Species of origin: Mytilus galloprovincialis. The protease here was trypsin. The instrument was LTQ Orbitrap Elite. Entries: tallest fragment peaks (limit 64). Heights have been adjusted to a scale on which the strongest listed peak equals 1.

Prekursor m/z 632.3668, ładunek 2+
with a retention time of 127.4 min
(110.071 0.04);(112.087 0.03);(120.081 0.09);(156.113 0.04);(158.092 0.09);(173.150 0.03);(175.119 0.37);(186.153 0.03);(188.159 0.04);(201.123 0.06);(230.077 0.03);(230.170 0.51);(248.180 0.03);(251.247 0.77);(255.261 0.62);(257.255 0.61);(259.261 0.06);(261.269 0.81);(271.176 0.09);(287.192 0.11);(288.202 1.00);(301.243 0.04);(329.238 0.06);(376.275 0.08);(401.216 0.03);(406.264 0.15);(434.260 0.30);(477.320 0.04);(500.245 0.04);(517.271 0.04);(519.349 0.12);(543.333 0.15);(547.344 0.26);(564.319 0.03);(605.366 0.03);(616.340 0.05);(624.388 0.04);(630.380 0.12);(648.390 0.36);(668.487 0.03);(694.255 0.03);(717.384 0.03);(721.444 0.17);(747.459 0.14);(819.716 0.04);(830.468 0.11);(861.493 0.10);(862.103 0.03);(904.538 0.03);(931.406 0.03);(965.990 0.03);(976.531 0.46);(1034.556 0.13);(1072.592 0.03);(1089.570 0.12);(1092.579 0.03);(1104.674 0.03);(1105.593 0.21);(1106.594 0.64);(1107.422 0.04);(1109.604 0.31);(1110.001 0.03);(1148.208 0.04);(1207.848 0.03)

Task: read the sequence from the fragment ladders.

Precursor m/z 632.3668, charge 2+, neutral mass 1262.719 Da.

y ions read from the C-terminal end; the starting point is water plus a proton (19.018):
y1 175.119: +156.101 = R
y2 288.202: +113.083 = L/I
y4 517.271: +229.069 = tentatively D + N, order unknown
y5 616.340: +99.069 = V
y6 717.384: +101.044 = T
y7 830.468: +113.084 = L/I
MH+ exceeds the last y ion by 433.26, corresponding to tentatively F + G, after taking off the terminal +229.16, order unknown

With a proton (1.007) as the starting point, the b ladder from the N-terminus reads:
b1 287.192: +286.185 = G with the terminal +229.16
b2 434.260: +147.068 = F
b3 547.344: +113.084 = L/I
b4 648.390: +101.046 = T
b5 747.459: +99.069 = V
b6 861.493: +114.034 = N
b7 976.531: +115.038 = D
Whole peptide (MH+, less water) minus the last b ion: 269.18 = tentatively L/I + R, order unknown

The matched peptide is [+229.1629]-GFITVNDLR, calculated mass 1262.719 Da. The ladders do not distinguish L from I.

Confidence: high, 99%
Peaks accounted for:
| m/z | ion |
|---|---|
| 175.119 | y1 +R |
| 288.202 | y2 +L |
| 517.271 | y4 +ND |
| 616.340 | y5 +V |
| 717.384 | y6 +T |
| 830.468 | y7 +I |
| 287.192 | b1 +[+229.1629]-G |
| 434.260 | b2 +F |
| 547.344 | b3 +I |
| 648.390 | b4 +T |
| 747.459 | b5 +V |
| 861.493 | b6 +N |
| 976.531 | b7 +D |
| 158.092 | y1-NH3 |
| 271.176 | y2-NH3 |
| 500.245 | y4-NH3 |
| 630.380 | b4-H2O |
| 1072.592 | b8-NH3 |
| 406.264 | a2 |
| 519.349 | a3 |
| 112.087 | R-NH3 immonium |
| 120.081 | F immonium |
| 230.170 | intact tag |